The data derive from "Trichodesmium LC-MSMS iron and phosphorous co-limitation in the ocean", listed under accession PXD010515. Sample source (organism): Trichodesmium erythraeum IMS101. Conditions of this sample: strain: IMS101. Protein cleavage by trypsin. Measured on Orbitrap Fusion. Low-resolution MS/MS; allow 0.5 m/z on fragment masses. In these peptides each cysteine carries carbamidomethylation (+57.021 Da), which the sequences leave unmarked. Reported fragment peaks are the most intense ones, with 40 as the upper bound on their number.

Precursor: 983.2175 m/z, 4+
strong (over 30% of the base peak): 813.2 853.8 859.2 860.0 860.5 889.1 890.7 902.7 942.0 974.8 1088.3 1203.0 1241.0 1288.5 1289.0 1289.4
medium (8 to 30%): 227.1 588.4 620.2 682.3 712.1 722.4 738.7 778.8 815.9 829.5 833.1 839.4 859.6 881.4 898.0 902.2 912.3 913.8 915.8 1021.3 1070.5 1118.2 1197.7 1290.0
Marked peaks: 1289.0 -> y23++; 912.3 -> y16++; 1118.2 -> y20-H2O++; 839.4 -> b17++; 859.6 -> y23+++; 902.2 -> y24+++; 588.4 -> y5
Leading candidate: VPEPGSSVDEDGGKPPENVTDIGVLTSYEEEDSIGRR (60%)